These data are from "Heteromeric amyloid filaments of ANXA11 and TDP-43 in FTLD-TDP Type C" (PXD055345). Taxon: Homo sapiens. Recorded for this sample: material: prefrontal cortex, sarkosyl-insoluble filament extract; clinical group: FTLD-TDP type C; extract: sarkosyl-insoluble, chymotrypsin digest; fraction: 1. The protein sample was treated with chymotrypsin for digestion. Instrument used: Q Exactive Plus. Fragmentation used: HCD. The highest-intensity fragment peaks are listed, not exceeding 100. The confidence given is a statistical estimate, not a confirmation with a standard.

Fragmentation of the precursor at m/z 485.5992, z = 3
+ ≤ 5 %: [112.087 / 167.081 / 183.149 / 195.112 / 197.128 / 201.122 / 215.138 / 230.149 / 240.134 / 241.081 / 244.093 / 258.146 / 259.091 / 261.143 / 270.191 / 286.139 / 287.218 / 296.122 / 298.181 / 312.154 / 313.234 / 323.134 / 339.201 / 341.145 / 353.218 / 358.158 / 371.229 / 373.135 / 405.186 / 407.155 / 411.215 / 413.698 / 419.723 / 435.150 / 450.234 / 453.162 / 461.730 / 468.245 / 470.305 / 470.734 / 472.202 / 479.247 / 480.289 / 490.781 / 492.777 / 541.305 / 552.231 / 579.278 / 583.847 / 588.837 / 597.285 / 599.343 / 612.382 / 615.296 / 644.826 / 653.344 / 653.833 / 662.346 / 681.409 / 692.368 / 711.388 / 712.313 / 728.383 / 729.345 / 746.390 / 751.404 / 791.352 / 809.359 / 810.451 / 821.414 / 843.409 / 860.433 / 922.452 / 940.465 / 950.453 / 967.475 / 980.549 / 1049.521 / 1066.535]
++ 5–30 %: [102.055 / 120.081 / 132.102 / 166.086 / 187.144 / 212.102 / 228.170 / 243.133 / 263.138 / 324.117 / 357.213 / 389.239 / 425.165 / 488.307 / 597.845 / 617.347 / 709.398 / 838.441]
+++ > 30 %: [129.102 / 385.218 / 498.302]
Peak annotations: 498.302 -> b4 | 385.218 -> b3 | 389.239 -> y3 | 709.398 -> b6 | 102.055 -> imm(E) | 212.102 -> internal PN | 488.307 -> y4 | 228.170 -> internal VK | 243.133 -> y2-H2O | 132.102 -> y1 | 838.441 -> b7 | 617.347 -> y5 | 357.213 -> internal EVK | 470.305 -> a4 | 950.453 -> b8-NH3 | 240.134 -> internal KE-H2O | 746.390 -> y6 | 821.414 -> b7-NH3 | 341.145 -> internal PNE | 479.247 -> y8++ | 860.433 -> y7 | 599.343 -> y5-H2O | 373.135 -> internal NEE | 244.093 -> internal NE | 967.475 -> b8 | 419.723 -> b7++ | 728.383 -> y6-H2O | 653.833 -> b11-NH3++ | 470.734 -> y8-NH3++ | 339.201 -> internal EVK-H2O | 259.091 -> internal EE | 662.346 -> b11++ | 298.181 -> b5++ | 258.146 -> internal KE | 1049.521 -> b9-NH3 | 270.191 -> b2 | 230.149 -> internal KE-CO | 241.081 -> internal EE-H2O | 472.202 -> internal NEEV | 480.289 -> b4-H2O | 940.465 -> y8-NH3 | 843.409 -> y7-NH3 | 261.143 -> y2 | 692.368 -> b6-NH3 | 371.229 -> y3-H2O | 112.087 -> imm(R-NH3) | 358.158 -> internal EEV | 323.134 -> internal PNE-H2O | 653.344 -> b11-H2O++
Candidate: RIDLPNEEVKEL (0.99)
Modifications: none; Calculated mass: 1453.7777 Da; Precursor error: -1.3 ppm; Share of listed intensity explained: 68%; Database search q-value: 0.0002; Neutral mass: 1453.776 Da